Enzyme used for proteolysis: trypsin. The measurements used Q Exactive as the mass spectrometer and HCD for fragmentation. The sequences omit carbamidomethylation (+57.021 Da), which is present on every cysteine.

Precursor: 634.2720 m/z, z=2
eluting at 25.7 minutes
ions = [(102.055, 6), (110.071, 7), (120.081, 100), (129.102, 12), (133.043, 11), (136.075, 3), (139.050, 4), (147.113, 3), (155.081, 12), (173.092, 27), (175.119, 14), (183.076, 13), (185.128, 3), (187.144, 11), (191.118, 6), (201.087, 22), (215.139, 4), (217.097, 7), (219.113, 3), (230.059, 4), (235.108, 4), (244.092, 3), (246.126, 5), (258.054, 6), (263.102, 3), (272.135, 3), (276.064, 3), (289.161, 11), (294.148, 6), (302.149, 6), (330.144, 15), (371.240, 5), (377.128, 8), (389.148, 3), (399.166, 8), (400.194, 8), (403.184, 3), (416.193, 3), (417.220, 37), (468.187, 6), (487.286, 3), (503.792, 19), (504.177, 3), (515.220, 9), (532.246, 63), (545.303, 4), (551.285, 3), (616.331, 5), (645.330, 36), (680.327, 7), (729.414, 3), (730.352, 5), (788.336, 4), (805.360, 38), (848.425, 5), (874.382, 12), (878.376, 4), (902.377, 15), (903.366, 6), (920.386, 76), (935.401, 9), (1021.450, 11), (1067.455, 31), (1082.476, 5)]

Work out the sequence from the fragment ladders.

Since the precursor at m/z 634.2720 has charge 2+, its neutral mass is 1266.529 Da.

y ladder as read from the C-terminus, with water plus a proton (19.018) as the base:
y1 175.119: +156.101 = R
y2 289.161: +114.042 = N
y3 417.220: +128.059 = Q
y4 532.246: +115.026 = D
y5 645.330: +113.084 = L/I
y6 805.360: +160.030 = C(+57.02)
y7 920.386: +115.026 = tentatively D
y8 1067.455: +147.069 = F
MH+ - last y ion: 200.08 = a mass that would fit A + E

That gives <gap 200.08>F<gap 115.026>CLDQNR; these steps do not settle the rest. Leu and Ile weigh the same, so both are written L.

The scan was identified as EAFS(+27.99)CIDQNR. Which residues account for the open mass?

EA accounts for the 200.08 gap (calc. 200.080).
S(+27.99) accounts for the 115.026 gap (calc. 115.027).
Whole peptide: calculated 1266.530 Da, measured 1266.529.

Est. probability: 90%
Annotation:
* 175.119 = y1
* 289.161 = y2
* 417.220 = y3
* 532.246 = y4
* 645.330 = y5
* 805.360 = y6
* 403.184 = y6^2
* 920.386 = y7
* 1067.455 = y8
* 201.087 = b2
* 272.135 = y2-NH3
* 400.194 = y3-NH3
* 515.220 = y4-NH3
* 788.336 = y6-NH3
* 902.377 = y7-H2O
* 903.366 = y7-NH3
* 183.076 = b2-H2O
* 330.144 = b3-H2O
* 102.055 = a1
* 173.092 = a2
* 191.118 = internal-AF-CO
* 219.113 = internal-AF
* 235.108 = internal-FS(+27.99)-CO
* 244.092 = internal-DQ
* 258.054 = internal-S(+27.99)C-H2O
* 263.102 = internal-FS(+27.99)
* 276.064 = internal-S(+27.99)C
* 389.148 = internal-S(+27.99)CI
* 504.177 = internal-S(+27.99)CID
* 120.081 = Imm-F
* 133.043 = Imm-C(cam)